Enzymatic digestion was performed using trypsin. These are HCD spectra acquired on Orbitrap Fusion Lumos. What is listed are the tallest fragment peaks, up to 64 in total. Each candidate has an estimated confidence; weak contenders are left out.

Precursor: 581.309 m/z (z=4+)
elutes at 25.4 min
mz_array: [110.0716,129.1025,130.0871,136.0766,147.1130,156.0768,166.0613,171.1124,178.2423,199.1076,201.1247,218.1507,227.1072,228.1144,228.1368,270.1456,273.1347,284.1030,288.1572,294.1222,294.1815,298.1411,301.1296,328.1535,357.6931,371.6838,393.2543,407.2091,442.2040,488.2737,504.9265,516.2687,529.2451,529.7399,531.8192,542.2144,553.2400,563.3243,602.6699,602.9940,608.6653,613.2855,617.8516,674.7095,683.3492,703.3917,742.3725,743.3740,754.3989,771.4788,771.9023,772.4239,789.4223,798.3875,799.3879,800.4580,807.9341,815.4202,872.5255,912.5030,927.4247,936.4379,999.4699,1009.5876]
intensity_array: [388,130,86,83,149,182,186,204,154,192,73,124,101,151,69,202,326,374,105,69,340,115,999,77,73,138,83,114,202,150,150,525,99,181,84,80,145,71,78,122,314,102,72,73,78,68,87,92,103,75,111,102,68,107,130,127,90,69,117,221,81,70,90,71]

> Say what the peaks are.
110.0716 is imm. H; 129.1025 is y1-H2O+; 130.0871 is y1-NH3+; 136.0766 is imm. Y; 147.1130 is y1+; 201.1247 is y2-NH3+; 218.1507 is y2+; 273.1347 is a2+; 301.1296 is b2+; 608.6653 is y17+++; 617.8516 is y11++; 674.7095 is y19+++; 703.3917 is y13++; 771.4788 is y7+; 771.9023 is y14++; 872.5255 is y8+; 912.5030 is y17++; 1009.5876 is y9+

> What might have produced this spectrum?
YHPTPLAHGNPQHTNLVQVAK
Certainty: secure, 99%
Runners-up: none

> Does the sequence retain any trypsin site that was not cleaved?
Count: 0.